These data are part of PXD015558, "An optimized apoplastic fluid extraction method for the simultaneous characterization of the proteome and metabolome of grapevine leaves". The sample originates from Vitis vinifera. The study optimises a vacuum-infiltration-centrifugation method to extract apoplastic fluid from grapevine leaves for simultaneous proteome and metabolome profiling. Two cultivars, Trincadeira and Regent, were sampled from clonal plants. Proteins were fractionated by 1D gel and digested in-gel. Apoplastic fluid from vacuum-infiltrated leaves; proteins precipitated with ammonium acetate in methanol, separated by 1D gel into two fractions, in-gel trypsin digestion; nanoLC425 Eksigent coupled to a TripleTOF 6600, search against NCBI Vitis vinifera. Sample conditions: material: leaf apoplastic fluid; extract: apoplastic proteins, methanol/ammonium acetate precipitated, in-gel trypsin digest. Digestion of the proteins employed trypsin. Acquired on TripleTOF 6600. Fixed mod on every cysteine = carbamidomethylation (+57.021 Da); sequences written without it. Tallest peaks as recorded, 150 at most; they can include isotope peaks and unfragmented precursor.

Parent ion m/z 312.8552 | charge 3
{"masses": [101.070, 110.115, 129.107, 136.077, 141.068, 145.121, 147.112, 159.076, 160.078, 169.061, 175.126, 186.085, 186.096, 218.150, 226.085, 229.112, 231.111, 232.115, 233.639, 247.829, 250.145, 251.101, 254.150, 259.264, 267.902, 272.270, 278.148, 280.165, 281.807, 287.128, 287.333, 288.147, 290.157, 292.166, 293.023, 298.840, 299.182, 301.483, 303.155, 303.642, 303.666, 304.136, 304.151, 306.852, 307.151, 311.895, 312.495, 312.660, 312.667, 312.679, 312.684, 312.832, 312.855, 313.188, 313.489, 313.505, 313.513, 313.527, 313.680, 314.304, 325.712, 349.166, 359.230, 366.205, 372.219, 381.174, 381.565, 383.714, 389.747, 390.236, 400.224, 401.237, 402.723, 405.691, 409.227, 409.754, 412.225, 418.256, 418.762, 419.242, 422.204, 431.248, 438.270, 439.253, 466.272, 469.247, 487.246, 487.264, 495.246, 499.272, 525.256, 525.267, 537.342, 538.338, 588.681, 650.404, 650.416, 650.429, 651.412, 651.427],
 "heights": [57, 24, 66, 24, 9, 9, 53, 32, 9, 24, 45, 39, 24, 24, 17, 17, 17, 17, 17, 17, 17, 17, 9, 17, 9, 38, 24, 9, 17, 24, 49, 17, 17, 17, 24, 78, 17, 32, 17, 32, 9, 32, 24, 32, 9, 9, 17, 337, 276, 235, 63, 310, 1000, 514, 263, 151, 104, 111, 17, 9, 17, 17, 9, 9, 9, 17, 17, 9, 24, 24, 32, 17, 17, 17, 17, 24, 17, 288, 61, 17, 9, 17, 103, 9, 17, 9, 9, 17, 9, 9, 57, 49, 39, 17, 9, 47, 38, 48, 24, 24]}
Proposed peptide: TGQIVYKK (prob. 99%)
Formula: C43H73N11O12 | Monoisotopic mass: 935.5440 Da | Mass error: -0.3 ppm | Cleavages seen: 6 of 7 | Species: Vitis vinifera | Neutral mass: 935.544 Da
Fragment assignments: parent^3 (312.855), parent^3 M+1 (313.188), y7^2 (418.256), y3 (438.270), y7^2 M+1 (418.762), imm. Q (101.070), y1 (147.112), y5 (650.429), y4 (537.342), b2 (159.076), parent-H2O^3 (306.852), b4 (400.224), imm. Y (136.077), b3 (287.128), y6^2 (389.747), y7-NH3^2 (409.754), y5 M+1 (651.427), y5^2 (325.712), y4 M+1 (538.338), b2-H2O (141.068), b2 M+1 (160.078), a4 (372.219), b5 (499.272)